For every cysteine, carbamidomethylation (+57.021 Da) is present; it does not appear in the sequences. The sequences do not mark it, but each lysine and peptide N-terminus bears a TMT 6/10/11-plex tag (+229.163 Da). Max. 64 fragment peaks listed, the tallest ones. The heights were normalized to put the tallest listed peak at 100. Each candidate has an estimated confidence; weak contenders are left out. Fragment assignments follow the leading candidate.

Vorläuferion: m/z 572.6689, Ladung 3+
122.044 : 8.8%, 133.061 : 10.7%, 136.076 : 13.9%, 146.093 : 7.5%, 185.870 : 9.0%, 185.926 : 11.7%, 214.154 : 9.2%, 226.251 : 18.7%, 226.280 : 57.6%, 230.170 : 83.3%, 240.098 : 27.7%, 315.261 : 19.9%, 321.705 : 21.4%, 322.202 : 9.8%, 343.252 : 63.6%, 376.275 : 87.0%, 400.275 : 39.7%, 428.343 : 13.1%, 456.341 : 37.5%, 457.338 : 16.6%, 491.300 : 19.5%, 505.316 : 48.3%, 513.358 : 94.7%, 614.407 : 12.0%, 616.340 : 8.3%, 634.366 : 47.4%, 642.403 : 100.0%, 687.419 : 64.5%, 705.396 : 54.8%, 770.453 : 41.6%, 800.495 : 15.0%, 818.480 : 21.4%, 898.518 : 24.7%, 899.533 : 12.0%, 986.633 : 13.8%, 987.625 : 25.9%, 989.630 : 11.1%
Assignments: {"cleaved tag": 230.17, "y1+": 376.28, "b2+": 400.28, "y2+": 505.32, "b3+": 513.36, "a4+": 614.41, "y3+": 634.37, "b4+": 642.40, "y4+": 705.40, "b5+": 770.45, "y5+": 818.48, "b6+": 898.52}
Assignment: VALEQQLAEEK
Confidence: 99%
Could also be: none found
Monoisotopic mass: 1714.9871 Da; Mass error: -1.3 ppm; Explained intensity: 55%; Observed mass: 1714.985 Da

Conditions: Derived from Homo sapiens. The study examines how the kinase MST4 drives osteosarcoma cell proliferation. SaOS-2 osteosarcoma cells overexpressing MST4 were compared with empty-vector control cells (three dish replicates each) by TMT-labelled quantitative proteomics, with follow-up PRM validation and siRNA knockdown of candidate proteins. The sample: strain: SaOS-2; material: osteosarcoma cells; tmt mix: MST4 overexpression and empty vector control, three replicates each. Proteins were proteolysed with trypsin. Fragmentation was carried out by HCD, with Orbitrap Fusion as the instrument.